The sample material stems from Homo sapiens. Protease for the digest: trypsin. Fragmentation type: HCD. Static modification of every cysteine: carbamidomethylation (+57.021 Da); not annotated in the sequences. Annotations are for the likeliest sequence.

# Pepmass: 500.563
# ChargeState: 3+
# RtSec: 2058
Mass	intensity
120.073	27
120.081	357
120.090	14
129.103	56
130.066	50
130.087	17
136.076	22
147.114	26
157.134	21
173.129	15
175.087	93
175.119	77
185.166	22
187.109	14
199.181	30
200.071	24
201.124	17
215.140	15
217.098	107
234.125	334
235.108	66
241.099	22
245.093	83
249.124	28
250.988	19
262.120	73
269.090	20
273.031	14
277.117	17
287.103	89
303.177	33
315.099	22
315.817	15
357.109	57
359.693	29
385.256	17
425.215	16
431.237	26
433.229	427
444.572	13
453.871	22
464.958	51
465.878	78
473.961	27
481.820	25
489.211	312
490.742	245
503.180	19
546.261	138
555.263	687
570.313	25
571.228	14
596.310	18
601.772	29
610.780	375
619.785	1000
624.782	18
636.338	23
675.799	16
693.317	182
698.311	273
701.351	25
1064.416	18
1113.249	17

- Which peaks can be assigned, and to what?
  y1 +R at 175.119, y2 +Q at 303.177, y3 +Q at 431.237, y5++ +MR at 359.693, y6++ +F at 433.229, y7++ +D at 490.742, y8++ +E at 555.263, y9++ +E at 619.785, y10++ +F at 693.317, b2 +NF at 262.120, y4-NH3 at 570.313, y5-NH3 at 701.351, y8-H2O++ at 546.261, y9-H2O++ at 610.780, b2-NH3 at 245.093, b4-NH3 at 503.180, a2 at 234.125, int FE-CO at 249.124, int FE at 277.117, immonium F at 120.081

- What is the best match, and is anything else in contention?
  NFEEDFMRQQR
Certainty: near certain, 99%

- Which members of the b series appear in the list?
  b2.